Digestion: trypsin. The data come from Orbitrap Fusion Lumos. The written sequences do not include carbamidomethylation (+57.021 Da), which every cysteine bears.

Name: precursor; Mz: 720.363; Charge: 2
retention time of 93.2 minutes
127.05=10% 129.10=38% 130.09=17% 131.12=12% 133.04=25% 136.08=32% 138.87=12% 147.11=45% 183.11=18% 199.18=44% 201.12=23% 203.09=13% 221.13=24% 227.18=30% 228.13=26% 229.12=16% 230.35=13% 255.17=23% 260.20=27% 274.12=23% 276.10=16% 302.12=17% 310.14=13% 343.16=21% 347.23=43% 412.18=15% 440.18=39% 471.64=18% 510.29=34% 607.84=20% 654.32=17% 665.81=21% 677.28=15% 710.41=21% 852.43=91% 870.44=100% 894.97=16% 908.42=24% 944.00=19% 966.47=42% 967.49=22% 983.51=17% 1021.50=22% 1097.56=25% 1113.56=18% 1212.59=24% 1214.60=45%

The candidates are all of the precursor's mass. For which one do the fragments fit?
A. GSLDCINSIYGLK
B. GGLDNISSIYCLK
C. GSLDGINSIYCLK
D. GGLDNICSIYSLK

It is D, GGLDNICSIYSLK. b and y ions with a match: 2 for A, 8 for B, 2 for C and 10 for D.

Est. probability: 0.99
Annotation: 129.10 = y1-H2O, 130.09 = y1-NH3, 133.04 = Imm-C(cam), 136.08 = Imm-Y, 147.11 = y1, 183.11 = SI-H2O internal, 201.12 = SI internal, 228.13 = b3, 229.12 = LD internal, 260.20 = y2, 274.12 = IC internal, 343.16 = b4, 347.23 = y3, 440.18 = b5-NH3, 510.29 = y4, 710.41 = y6, 852.43 = y7-H2O, 870.44 = y7, 1097.56 = y9, 1212.59 = y10